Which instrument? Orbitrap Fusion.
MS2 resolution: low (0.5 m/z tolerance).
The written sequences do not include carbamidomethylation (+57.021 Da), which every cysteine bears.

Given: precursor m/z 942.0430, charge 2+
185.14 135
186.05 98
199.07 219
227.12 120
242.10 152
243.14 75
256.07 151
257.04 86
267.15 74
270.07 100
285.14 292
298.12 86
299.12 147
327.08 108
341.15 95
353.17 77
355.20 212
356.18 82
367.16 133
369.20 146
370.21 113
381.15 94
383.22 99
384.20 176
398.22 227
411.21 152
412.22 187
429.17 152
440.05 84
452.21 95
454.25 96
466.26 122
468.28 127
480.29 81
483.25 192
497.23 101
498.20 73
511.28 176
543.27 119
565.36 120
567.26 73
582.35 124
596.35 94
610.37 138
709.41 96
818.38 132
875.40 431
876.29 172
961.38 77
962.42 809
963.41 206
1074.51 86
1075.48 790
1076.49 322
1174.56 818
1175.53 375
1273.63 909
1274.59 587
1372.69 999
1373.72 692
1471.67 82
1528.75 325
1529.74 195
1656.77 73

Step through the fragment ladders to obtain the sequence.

The neutral mass calculated from the precursor m/z 942.0430 and charge 2+ is 1882.071 Da.

The y series goes from the C-terminus, and its starting value is water plus a proton (19.018):
y ion 185.14: +166.12 = a gap that this step does not resolve
y ion 429.17: +244.03 = a gap (could be D + E, or F + P, or L/I + M, or M(+15.99) + P, in either order)
y ion 543.27: +114.10 = N
y ion 818.38: +275.11 = a gap (could be C(+57.02) + D, or F + K/Q, or K/Q + M(+15.99), in either order)
y ion 875.40: +57.02 = G
y ion 962.42: +87.02 = S
y ion 1075.48: +113.06 = L/I
y ion 1174.56: +99.08 = V
y ion 1273.63: +99.07 = V
y ion 1372.69: +99.06 = V
y ion 1471.67: +98.98 = V
y ion 1528.75: +57.08 = G
y ion 1656.77: +128.02 = K/Q
Gap between the last y ion and the whole peptide (MH+): 226.31 = a gap (could be E + P, or L/I + L/I, in either order)

b ladder from the N-terminus, baseline proton = 1.007:
b2 227.12: +226.11 = a gap (could be E + P, or L/I + L/I, in either order)
b3 355.20: +128.08 = K/Q
b4 412.22: +57.02 = G
b5 511.28: +99.06 = V
b6 610.37: +99.09 = V
b7 709.41: +99.04 = V

The steps fix [226.11 Da](K/Q)GVVVVLSG[275.11 Da]N[244.03 Da][166.12 Da], where a mass stands for residues that they leave open. Leu and Ile weigh the same, so both are written L.

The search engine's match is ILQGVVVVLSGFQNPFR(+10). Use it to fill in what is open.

- IL: calculated 226.168, observed 226.11
- FQ: calculated 275.127, observed 275.11
- PF: calculated 244.121, observed 244.03
- R(+10): calculated 166.109, observed 166.12
Whole peptide: calculated 1882.070 Da, measured 1882.071.

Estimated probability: 99%
Ions assigned:
185.14: y1
199.07: a2
227.12: b2
355.20: b3
384.20: a4
411.21: y3-H2O
412.22: b4
429.17: y3
483.25: a5
511.28: b5
543.27: y4
582.35: a6
610.37: b6
709.41: b7
818.38: y6
875.40: y7
876.29: y7 isotope
962.42: y8
963.41: y8 isotope
1075.48: y9
1076.49: y9 isotope
1174.56: y10
1175.53: y10 isotope
1273.63: y11
1274.59: y11 isotope
1372.69: y12
1373.72: y12 isotope
1471.67: y13
1528.75: y14
1529.74: y14 isotope
1656.77: y15